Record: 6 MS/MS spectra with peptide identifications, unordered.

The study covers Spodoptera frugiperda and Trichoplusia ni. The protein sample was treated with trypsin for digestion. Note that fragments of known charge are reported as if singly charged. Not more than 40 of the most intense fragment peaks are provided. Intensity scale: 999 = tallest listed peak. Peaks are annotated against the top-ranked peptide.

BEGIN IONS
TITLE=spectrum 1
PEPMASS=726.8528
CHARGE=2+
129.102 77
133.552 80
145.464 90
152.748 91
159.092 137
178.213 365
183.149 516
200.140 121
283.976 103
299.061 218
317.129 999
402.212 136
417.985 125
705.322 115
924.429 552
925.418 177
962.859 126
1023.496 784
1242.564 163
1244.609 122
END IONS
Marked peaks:
924.43: y8+
1023.50: y9+
317.13: b3+
129.10: y1-H2O+
Call: MANIVAEMNAFNK (confidence 0.90)
PTMs: none
Chemical formula: C62H101N17O19S2
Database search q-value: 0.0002
Taxon: Trichoplusia ni

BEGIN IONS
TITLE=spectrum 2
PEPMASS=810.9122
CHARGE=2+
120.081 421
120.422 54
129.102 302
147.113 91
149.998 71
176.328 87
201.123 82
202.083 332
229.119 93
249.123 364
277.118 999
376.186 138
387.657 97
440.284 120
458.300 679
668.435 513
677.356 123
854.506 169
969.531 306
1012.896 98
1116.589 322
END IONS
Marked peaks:
147.11: y1+
458.30: y4+
668.44: y6+
854.51: y8+
969.53: y9+
1116.59: y10+
277.12: b2+
376.19: b3+
129.10: y1-H2O+
440.28: y4-H2O+
249.12: a2+
201.12: int. EV-CO
229.12: int. EV
120.08: immonium F
Call: FEVEFDGEPLPTIK (confidence 0.99)
PTMs: none
Chemical formula: C76H113N15O24
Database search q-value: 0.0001
Taxon: Trichoplusia ni

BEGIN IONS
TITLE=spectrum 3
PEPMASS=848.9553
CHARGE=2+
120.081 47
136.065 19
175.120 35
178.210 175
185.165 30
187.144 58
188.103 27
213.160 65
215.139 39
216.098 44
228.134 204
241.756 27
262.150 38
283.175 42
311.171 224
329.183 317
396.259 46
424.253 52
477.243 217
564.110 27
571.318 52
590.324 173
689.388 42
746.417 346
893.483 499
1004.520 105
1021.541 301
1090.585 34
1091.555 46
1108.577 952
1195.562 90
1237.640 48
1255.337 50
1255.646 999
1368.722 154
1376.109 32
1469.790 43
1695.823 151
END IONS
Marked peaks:
175.12: y1+
262.15: y2+
477.24: y4+
590.32: y5+
689.39: y6+
746.42: y7+
893.48: y8+
1021.54: y9+
1108.58: y10+
1255.65: y11+
1368.72: y12+
1469.79: y13+
228.13: b2+
329.18: b3+
1004.52: y9-NH3+
1091.56: y10-NH3+
1237.64: y11-H2O+
311.17: b3-H2O+
424.25: b4-H2O+
571.32: b5-H2O+
185.17: int. VI-CO
187.14: int. TL-CO
188.10: int. NT-CO
213.16: int. VI
215.14: int. TL
216.10: int. NT
120.08: immonium F
Call: LNTLFSQFGVITNSR (confidence 0.99)
PTMs: none
Chemical formula: C76H121N21O23
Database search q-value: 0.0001
Taxon: Trichoplusia ni

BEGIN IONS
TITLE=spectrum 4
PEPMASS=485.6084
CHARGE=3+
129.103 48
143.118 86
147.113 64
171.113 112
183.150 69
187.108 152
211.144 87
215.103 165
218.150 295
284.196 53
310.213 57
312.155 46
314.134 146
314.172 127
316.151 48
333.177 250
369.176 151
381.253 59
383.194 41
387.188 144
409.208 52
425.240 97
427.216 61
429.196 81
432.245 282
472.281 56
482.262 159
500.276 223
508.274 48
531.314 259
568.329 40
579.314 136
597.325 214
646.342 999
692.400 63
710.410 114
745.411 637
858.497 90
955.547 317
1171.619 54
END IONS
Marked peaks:
147.11: y1+
218.15: y2+
333.18: y3+
432.25: y4+
531.31: y5+
646.34: y6+
745.41: y7+
858.50: y8+
955.55: y9+
1171.62: y11+
171.11: b2+
284.20: b3+
500.28: b5+
597.33: b6+
710.41: b7+
129.10: y1-H2O+
316.15: y3-NH3+
482.26: b5-H2O+
579.31: b6-H2O+
692.40: b7-H2O+
143.12: a2+
472.28: a5+
183.15: int. PL-CO
187.11: int. VD-CO
211.14: int. PL
215.10: int. VD
310.21: int. PLV
314.13: int. SEP
314.17: int. VDV
425.24: int. PLVD
429.20: int. DVVD
Call: VAISEPLVDVVDAK (confidence 0.99)
PTMs: none
Chemical formula: C65H111N15O22
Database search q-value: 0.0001

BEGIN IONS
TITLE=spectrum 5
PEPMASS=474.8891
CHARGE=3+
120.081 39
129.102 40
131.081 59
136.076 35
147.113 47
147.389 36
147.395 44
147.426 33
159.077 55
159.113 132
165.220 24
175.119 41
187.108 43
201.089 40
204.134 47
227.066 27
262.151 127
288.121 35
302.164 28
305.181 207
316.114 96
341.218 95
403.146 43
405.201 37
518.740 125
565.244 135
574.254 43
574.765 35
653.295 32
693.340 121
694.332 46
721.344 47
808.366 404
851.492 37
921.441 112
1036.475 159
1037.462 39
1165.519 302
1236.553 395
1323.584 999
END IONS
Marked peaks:
175.12: y1+
565.24: y4+
693.34: y5+
808.37: y6+
921.44: y7+
1036.48: y8+
518.74: y8++
1165.52: y9+
1236.55: y10+
1323.58: y11+
187.11: b2+
574.25: y9-H2O++
653.30: y11-H2O++
159.11: a2+
131.08: int. SA-CO
159.08: int. SA
201.09: int. AE
288.12: int. SAE
316.11: int. AED
403.15: int. SAED
Call: VSAEDIDKC[+57.0215]TER (confidence 0.99)
PTMs: carbamidomethylation on C9
Chemical formula: C56H95N17O24S
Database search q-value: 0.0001

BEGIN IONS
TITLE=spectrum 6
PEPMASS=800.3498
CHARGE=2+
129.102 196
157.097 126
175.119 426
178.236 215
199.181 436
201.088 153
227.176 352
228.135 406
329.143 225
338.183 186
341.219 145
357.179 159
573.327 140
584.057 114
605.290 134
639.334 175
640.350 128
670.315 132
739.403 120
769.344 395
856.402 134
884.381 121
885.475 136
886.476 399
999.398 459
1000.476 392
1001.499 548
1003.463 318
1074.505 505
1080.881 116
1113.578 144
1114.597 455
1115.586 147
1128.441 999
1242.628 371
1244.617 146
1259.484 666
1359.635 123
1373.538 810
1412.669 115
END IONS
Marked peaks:
175.12: y1+
338.18: y2+
769.34: y5+
884.38: y6+
999.40: y7+
1128.44: y8+
1259.48: y9+
1373.54: y10+
227.18: b2+
341.22: b3+
199.18: a2+
228.14: int. LN
Call: ILNMEDDMNWYR (confidence 0.99)
PTMs: none
Chemical formula: C69H102N18O22S2
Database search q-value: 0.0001